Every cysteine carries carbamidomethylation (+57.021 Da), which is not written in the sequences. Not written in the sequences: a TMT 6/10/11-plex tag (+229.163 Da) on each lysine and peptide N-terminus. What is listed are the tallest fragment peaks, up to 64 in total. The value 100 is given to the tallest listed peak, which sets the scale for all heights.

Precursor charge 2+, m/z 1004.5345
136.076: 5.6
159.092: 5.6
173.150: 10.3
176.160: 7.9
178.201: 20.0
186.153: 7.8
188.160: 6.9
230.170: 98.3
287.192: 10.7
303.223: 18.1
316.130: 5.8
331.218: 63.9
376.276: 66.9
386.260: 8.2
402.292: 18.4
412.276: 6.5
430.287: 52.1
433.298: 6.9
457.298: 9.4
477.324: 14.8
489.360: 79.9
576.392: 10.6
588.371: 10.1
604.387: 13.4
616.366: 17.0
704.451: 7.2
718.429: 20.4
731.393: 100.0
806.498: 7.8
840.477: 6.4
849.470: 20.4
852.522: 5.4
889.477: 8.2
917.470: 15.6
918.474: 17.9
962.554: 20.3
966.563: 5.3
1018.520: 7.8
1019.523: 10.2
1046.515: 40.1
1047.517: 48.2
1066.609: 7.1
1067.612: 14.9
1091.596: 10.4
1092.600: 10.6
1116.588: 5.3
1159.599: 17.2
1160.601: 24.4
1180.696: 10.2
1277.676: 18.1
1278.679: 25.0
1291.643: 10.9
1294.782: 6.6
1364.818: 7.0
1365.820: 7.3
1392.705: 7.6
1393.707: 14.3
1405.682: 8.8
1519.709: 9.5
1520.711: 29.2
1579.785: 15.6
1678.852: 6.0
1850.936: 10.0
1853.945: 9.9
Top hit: TVWDWELMNDIK [99%]
Mods: only the fixed ones; Formula: C87[13C]8H144N18[15N]2O25S; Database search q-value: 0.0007; From protein: Endoplasmin (Hsp90b1, P08113); Protein positions: 329-340; Organism: Mus musculus; Neutral mass: 2007.054 Da; Stretches of unproven order: none
Assigned peaks:
* 159.092 = Imm-W
* 230.170 = intact tag
* 303.223 = a1
* 316.130 = internal-WE
* 331.218 = b1
* 376.276 = y1
* 402.292 = a2
* 412.276 = b2-H2O
* 430.287 = b2
* 489.360 = y2
* 588.371 = a3
* 604.387 = y3
* 616.366 = b3
* 718.429 = y4
* 731.393 = b4
* 849.470 = y5
* 889.477 = a5
* 917.470 = b5
* 918.474 = b5 isotope
* 962.554 = y6
* 1018.520 = a6
* 1046.515 = b6
* 1047.517 = b6 isotope
* 1091.596 = y7
* 1092.600 = y7 isotope
* 1159.599 = b7
* 1160.601 = b7 isotope
* 1277.676 = y8
* 1278.679 = y8 isotope
* 1392.705 = y9
* 1519.709 = b10

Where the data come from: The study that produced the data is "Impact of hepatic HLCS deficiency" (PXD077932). The analysed material came from Mus musculus. Sample details: run type: fraction series; material: liver; genotype: Hlcs floxed; time: 24 h fasted; tmt mix: eGFP-injected control and iCre-injected Hlcs liver knockout; fraction: 8. Digestion protease: trypsin. Instrument: Orbitrap Fusion Lumos, HCD.